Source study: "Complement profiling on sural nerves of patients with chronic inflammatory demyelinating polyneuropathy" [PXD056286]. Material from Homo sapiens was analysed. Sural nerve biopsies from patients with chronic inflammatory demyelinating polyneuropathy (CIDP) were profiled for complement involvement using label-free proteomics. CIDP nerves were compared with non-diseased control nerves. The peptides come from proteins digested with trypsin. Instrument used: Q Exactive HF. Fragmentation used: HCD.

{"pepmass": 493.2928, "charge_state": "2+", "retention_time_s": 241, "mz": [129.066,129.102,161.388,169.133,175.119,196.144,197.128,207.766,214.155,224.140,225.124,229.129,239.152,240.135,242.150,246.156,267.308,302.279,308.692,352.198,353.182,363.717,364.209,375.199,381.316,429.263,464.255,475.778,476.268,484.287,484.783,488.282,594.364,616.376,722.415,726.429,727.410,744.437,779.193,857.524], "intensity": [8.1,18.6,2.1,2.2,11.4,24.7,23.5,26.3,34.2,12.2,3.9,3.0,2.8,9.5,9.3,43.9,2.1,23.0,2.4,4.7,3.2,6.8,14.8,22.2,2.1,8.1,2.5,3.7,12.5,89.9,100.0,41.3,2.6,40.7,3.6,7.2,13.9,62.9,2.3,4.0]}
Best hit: QIQKLEAR (low) or QLQKLEAR (low)
Measured neutral mass: 984.571 Da
Labelled peaks for the leading candidate:
y1	175.119
a2	214.155
b2-H2O	224.140
b2-NH3	225.124
y2-NH3	229.129
b2	242.150
y2	246.156
y5(2+)	308.692
b3-H2O	352.198
b3-NH3	353.182
y6-H2O(2+)	363.717
y6-NH3(2+)	364.209
y3	375.199
y7(2+)	429.263
precursor-H2O(2+)	484.287
precursor-NH3(2+)	484.783
y4	488.282
b5-NH3	594.364
y5	616.376
b6-H2O	722.415
y6-H2O	726.429
y6-NH3	727.410
y6	744.437
y7	857.524